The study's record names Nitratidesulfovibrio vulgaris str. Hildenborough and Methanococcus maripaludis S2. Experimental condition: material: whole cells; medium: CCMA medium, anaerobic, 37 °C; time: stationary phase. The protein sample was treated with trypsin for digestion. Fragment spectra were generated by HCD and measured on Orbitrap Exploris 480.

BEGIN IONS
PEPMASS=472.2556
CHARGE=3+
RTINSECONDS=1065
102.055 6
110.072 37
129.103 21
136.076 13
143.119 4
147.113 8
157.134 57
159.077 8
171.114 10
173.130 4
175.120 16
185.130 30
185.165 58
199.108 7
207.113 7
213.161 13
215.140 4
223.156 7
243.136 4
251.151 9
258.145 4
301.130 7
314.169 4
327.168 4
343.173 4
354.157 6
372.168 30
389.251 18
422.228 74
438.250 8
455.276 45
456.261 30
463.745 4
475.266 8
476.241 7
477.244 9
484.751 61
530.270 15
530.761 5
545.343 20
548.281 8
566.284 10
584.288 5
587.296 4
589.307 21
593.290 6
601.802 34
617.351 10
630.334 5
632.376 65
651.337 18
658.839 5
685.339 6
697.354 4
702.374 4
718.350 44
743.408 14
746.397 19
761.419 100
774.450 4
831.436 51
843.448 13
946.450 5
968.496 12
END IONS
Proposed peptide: LVAYHLENGGVSR (confidence 50%); else LVAYHIENGGVSR (confidence 50%)
The I/L forms fit the peaks equally well.
Observed mass: 1413.745 Da
Annotated peaks, assuming the first: y1 175.120 | y5 475.266 | y6 589.307 | y7 718.350 | y8 831.436 | y9 968.496 | y9 2+ 484.751 | y10 2+ 566.284 | y11 2+ 601.802 | y12 2+ 651.337 | b2 213.161 | y9-NH3 2+ 476.241 | y11-NH3 2+ 593.290 | a2 185.165 | internal AYH 372.168 | immonium E 102.055 | immonium H 110.072 | immonium Y 136.076